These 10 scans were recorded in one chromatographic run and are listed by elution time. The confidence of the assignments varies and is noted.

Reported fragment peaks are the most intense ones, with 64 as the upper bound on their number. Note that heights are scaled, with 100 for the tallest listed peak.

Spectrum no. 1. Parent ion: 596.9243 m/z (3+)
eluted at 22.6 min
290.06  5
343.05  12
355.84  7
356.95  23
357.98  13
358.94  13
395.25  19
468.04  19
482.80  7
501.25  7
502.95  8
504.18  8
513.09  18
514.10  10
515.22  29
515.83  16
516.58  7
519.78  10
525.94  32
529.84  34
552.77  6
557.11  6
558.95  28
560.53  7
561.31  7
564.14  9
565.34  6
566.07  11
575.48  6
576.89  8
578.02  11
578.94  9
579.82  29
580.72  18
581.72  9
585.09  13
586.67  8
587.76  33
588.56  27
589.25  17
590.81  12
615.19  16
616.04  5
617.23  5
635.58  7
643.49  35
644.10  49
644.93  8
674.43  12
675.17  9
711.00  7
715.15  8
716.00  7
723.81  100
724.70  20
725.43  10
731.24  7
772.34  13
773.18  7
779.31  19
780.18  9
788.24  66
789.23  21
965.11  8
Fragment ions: 290.06: y2 +DR | 674.43: y5 +RVE | 529.84: y9 2+ | 586.67: y10 2+ +N | 615.19: y11 2+ +G | 644.10: y12 2+ +G | 723.81: y13 2+ +C[Carbamidomethyl] | 525.94: y14 3+ +E | 343.05: b4 | 731.24: b8 | 772.34: y6-NH3 | 589.25: a7 | 788.24: b9 or y14 2+ | 773.18: y6-NH3 13C
Peptide: GGVEC[Carbamidomethyl]GGNGPDDRVEDR
Estimated probability: 0.99
Precursor mass error: +1.0 ppm

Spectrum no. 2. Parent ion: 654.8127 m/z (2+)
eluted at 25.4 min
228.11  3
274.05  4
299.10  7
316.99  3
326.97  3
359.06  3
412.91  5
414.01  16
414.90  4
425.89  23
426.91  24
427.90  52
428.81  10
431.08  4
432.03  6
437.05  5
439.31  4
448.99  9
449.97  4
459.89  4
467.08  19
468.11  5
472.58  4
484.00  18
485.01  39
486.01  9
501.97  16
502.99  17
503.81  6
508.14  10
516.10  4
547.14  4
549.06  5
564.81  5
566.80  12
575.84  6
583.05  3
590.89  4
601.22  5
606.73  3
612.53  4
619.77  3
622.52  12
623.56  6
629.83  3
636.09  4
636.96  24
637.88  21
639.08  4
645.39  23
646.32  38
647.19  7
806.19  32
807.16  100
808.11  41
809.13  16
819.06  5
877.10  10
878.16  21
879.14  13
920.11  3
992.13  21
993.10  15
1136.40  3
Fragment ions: 274.05: y2 +VR | 437.05: y3 +Y | 508.14: y4 +A | 807.16: y7 +PSN[Deamidated] | 878.16: y8 +A | 992.13: y9 +N | 316.99: b4 | 431.08: b5 +N | 501.97: b6 +A | 566.80: y11-H2O 2+ | 299.10: b4-H2O | 412.91: b5-H2O | 414.01: b5-NH3 | 484.00: b6-H2O | 485.01: b6-NH3 | 645.39: precursor-H2O 2+ | 414.90: b5-NH3 13C | 486.01: b6-NH3 13C | 808.11: y7 13C | 879.14: y8 13C | 993.10: y9 13C
Peptide: TGSANAPSN[Deamidated]AYVR
Estimated probability: 0.70
Competing matches: TGSAN[Deamidated]APSNAYVR 0.20
The peaks do not settle the modification site.

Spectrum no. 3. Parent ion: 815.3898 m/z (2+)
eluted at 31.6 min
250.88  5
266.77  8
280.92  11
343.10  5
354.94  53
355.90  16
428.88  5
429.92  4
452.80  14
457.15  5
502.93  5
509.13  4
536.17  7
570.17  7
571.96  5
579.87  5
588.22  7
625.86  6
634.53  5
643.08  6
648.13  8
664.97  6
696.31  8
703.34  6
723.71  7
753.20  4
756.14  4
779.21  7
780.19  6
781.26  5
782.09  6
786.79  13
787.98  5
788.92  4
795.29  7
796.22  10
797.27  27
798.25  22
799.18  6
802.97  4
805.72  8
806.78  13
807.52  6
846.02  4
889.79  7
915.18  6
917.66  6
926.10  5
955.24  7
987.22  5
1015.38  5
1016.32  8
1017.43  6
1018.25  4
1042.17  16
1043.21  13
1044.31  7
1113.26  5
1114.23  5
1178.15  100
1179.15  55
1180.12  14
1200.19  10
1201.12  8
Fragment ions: 343.10: y3 +PVK | 457.15: y4 +N | 571.96: y5 +D | 643.08: y6 +A | 756.14: y7 +I | 1042.17: y10 +N[Deamidated]GN | 1113.26: y11 +A | 1200.19: y12 +S | 987.22: b10 | 1043.21: y10 13C | 1201.12: y12 13C
Peptide: SDVQSAN[Deamidated]GNIADNPVK
Estimated probability: 0.85
Competing matches: other 0.15
Precursor mass error: +0.5 ppm

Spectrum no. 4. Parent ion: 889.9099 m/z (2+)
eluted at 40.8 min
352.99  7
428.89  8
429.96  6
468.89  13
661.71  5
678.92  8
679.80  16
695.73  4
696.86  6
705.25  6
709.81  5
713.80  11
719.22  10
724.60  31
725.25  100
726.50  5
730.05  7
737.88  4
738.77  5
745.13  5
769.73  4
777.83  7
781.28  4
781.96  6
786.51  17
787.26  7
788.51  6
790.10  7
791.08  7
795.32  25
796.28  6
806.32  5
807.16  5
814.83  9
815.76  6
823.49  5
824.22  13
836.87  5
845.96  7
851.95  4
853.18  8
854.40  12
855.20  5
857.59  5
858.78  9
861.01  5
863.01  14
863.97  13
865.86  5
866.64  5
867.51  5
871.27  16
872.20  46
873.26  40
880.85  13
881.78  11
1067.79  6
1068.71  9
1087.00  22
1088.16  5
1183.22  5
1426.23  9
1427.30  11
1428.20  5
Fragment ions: 854.40: y15 2+ | 713.80: b13 2+ | 795.32: b14 2+ +Y | 824.22: b15 2+ +G | 880.85: precursor-H2O 2+
Peptide: AQLGATLNHYNNEYGN
Estimated probability: 0.98
Precursor mass error: +1.8 ppm

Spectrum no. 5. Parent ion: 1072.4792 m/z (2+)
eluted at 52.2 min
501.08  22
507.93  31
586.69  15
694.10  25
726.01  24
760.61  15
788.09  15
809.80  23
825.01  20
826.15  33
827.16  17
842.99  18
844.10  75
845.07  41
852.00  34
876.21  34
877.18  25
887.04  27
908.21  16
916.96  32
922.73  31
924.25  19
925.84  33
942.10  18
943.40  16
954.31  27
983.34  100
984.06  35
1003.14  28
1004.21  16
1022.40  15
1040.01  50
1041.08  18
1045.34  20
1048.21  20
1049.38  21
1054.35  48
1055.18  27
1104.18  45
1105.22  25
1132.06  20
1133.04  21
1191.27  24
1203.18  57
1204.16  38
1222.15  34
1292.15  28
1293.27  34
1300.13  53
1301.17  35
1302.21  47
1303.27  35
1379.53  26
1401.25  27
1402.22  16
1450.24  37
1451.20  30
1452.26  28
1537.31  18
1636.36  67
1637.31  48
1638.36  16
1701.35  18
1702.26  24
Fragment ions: 507.93: y4 | 694.10: y6 +SV | 852.00: y8 +SA | 1040.01: y10 +ST | 1203.18: y11 +Y | 1300.13: y12 +P | 887.04: y16 2+ | 922.73: y17 2+ +A | 844.10: b7 | 1104.18: b9 +PY | 1191.27: b10 +S | 1292.15: b11 +T | 1379.53: b12 +S | 1450.24: b13 +A | 1537.31: b14 +S | 1636.36: b15 +V | 876.21: b16 2+ +D | 925.84: b17 2+ +V | 983.34: b18 2+ +D | 826.15: b7-H2O | 924.25: b8-NH3 | 845.07: b7 13C | 1041.08: y10 13C | 1105.22: b9 13C | 1204.16: y11 13C | 1301.17: y12 13C | 1451.20: b13 13C | 1637.31: b15 13C
Peptide: WLATDKEPYSTSASVDVDC[Carbamidomethyl]
Estimated probability: 0.99
Precursor mass error: +1.1 ppm

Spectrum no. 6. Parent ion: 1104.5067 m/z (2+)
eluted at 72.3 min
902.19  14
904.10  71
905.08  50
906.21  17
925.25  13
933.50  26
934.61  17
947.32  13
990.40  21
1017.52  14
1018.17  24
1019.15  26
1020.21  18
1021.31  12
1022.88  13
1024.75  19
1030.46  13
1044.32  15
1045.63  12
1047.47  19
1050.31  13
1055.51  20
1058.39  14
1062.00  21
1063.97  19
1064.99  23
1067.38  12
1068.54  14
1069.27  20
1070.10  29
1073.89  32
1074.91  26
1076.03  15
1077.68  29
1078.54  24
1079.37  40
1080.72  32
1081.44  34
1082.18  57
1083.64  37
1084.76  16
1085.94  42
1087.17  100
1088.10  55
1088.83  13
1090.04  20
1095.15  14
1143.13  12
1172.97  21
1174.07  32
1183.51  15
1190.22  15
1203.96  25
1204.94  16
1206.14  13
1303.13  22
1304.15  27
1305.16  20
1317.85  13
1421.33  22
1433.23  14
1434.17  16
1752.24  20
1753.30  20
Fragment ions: 904.10: y8 | 1018.17: y9 +N | 1433.23: y12 +NN[Deamidated]W | 1190.22: b11 | 1095.15: precursor-H2O 2+ | 905.08: y8 13C
Peptide: SAALIGDFNN[Deamidated]WNPDADVMTR
Estimated probability: 0.15
Competing matches: SAALIGDFN[Deamidated]NWNPDADVMTR 0.10; other 0.75
The peaks do not settle the modification site.

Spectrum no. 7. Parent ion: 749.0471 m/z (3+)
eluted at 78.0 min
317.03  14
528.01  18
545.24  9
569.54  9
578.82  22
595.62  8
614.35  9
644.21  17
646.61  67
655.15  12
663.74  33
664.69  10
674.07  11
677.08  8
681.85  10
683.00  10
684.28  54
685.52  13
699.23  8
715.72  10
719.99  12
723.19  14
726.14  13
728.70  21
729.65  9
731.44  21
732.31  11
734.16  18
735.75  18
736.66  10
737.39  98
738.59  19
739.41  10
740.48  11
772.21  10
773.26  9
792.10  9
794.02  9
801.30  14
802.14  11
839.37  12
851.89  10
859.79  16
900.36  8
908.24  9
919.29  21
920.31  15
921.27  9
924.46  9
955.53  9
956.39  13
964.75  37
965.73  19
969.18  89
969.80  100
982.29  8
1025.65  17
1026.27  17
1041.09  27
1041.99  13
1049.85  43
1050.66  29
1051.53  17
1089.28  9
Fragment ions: 317.03: y3 +GLK | 644.21: y6 +TII | 772.21: y7 +Q | 919.29: y8 +F | 545.24: y10 2+ +GL | 595.62: y11 2+ +T | 681.85: y13 2+ +N[Deamidated]G | 578.82: b11 2+ | 663.74: b13 2+ +GL | 737.39: b14 2+ +F | 801.30: b15 2+ +Q | 851.89: b16 2+ +T | 908.24: b17 2+ +I | 964.75: b18 2+ +I | 1049.85: b20 2+ +GL | 982.29: y19-NH3 2+ | 528.01: b4 or b10 2+ | 920.31: y8 13C
Peptide: HQDFPGSNN[Deamidated]GTGLFQTIIGLK
Estimated probability: 0.75
Competing matches: HQDFPGSN[Deamidated]NGTGLFQTIIGLK 0.10; other 0.15
The peaks do not settle the modification site.

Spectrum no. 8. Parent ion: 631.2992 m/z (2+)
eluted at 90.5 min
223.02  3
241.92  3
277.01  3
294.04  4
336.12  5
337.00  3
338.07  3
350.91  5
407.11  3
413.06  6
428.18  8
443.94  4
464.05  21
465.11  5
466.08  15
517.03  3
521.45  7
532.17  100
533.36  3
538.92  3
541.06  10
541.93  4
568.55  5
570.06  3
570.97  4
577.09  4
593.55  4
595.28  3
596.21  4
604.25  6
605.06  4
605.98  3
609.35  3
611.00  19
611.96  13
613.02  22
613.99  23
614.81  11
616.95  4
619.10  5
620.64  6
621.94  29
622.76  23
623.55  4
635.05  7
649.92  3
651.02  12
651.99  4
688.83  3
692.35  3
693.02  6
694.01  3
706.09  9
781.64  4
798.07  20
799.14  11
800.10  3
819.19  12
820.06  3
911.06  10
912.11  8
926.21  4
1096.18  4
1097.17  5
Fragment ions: 294.04: y2 +QF | 350.91: y3 +G | 464.05: y4 +L | 611.00: y5 +F | 651.02: b6 | 798.07: b7 +F | 911.06: b8 +L | 1097.17: y10-NH3 | 621.94: precursor-H2O 2+ | 465.11: y4 13C | 651.99: b6 13C | 799.14: b7 13C
Peptide: FSDGPFFLGQF
Estimated probability: 0.99
Precursor mass error: +1.8 ppm

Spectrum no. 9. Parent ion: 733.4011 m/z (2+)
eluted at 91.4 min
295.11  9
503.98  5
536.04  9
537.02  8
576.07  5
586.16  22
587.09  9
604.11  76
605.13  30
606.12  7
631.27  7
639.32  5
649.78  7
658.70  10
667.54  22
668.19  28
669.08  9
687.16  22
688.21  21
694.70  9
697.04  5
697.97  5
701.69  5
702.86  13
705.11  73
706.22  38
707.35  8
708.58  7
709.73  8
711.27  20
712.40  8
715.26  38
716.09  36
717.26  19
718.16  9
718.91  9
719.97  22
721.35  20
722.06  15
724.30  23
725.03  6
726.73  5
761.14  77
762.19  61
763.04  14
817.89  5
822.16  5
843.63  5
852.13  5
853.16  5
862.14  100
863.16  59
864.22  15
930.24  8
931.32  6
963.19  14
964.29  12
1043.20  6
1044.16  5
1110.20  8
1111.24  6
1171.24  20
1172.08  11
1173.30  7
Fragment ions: 295.11: y2 +YI | 536.04: y4 +LQ | 761.14: y7 +PGA | 862.14: y8 +T | 963.19: y9 +T | 1110.20: y10 +F | 604.11: b5 | 705.11: b6 +T | 930.24: b9 +PGA | 1043.20: b10 +L | 1171.24: b11 +Q | 586.16: b5-H2O | 687.16: b6-H2O | 576.07: a5 | 724.30: precursor-H2O 2+ | 587.09: b5-H2O 13C | 605.13: b5 13C | 706.22: b6 13C | 863.16: y8 13C | 931.32: b9 13C | 1044.16: b10 13C | 1111.24: y10 13C | 1172.08: b11 13C
Peptide: ELLFTTPGALQYI
Estimated probability: 0.95
Precursor mass error: +0.8 ppm

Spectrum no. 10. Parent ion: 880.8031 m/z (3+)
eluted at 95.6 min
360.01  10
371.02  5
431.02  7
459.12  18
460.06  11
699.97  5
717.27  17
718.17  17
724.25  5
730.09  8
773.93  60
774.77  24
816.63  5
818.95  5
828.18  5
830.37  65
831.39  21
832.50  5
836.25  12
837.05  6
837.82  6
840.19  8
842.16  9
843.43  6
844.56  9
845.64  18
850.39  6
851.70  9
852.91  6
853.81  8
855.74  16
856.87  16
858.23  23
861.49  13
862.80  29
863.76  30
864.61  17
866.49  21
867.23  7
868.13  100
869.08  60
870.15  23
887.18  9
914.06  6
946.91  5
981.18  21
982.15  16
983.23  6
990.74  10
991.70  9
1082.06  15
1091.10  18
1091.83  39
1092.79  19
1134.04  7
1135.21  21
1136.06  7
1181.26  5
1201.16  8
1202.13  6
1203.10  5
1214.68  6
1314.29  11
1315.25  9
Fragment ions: 371.02: y3 +SQH | 699.97: y6 +SEL | 868.13: y8 +PA | 981.18: y9 +I | 1091.83: y20 2+ | 1214.68: y22 2+ +FV | 360.01: b3 +VIF | 459.12: b4 +V | 717.27: b13 2+ | 773.93: b14 2+ +L | 830.37: b15 2+ +L | 887.18: b16 2+ +I | 1135.21: b21 2+ | 869.08: y8 13C | 982.15: y9 13C
Peptide: VIFVPDYNVSVAELLIPASELSQH
Estimated probability: 0.90
Precursor mass error: +1.1 ppm

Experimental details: The proteins were cleaved with trypsin. Fragmented by CID. Fragment tolerance: 0.5 m/z.